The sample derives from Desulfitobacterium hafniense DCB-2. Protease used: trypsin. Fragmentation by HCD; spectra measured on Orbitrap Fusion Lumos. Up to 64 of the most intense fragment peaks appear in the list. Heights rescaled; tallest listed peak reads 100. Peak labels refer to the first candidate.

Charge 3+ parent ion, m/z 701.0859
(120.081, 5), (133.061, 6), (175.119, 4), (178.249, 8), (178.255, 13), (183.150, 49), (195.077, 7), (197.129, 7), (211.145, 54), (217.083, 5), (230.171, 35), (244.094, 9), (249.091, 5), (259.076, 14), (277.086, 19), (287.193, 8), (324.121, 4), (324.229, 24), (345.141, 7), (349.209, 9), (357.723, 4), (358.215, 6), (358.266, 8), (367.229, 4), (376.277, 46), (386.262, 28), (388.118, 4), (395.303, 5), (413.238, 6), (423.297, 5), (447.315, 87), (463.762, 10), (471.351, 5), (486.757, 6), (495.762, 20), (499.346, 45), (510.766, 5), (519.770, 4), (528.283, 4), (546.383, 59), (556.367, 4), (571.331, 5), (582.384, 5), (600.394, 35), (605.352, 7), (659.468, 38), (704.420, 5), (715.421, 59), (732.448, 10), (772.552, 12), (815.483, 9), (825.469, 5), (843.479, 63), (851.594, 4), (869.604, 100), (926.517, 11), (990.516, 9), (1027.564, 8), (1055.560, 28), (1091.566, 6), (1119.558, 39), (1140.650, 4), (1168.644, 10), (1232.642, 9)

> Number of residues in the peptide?
A total of 15 residues.

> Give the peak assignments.
y(6) at 869.604, y(2) at 447.315, b(6) at 843.479, b(5) at 715.421, y(3) at 546.383, internal IP at 211.145, internal IP-CO at 183.150, y(1) at 376.277, b(3) at 499.346, b(8) at 1119.558, y(4) at 659.468, b(4) at 600.394, tag ion at 230.171, b(2) at 386.262, b(8)-CH4SO at 1055.560, internal IPL at 324.229, internal M[Oxidation]E at 277.086, internal M[Oxidation]E-H2O at 259.076, y(5) at 772.552, b(7)-CH4SO at 926.517, b(9)-CH4SO at 1168.644, internal DQ at 244.094, a(6) at 815.483, b(7) at 990.516, b(9) at 1232.642, a(2) at 358.266, b(1) at 287.193, internal TDQ at 345.141, a(8) at 1091.566, b(4)-H2O at 582.384, a(3) at 471.351, internal M[Oxidation]E-CO at 249.091, b(6)-H2O at 825.469, internal PLLV at 423.297, internal TD at 217.083, y(8)²⁺ at 556.367

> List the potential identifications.
[TMT6plex]-GVLTDQM[Oxidation]EIPLLVAK[TMT6plex]
Conf.: confident

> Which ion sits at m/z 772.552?
The peak at m/z 772.552 is the ion y(5), which here means the last 5 residues (LLVAK), charge 1+.

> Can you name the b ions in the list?
b1, b2, b3, b4, b5, b6, b7, b8 and b9.

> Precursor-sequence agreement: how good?
m/z calculated: 701.0829. Resulting error: +4.2 ppm.

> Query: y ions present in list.
y1, y2, y3, y4, y5, y6 and y8.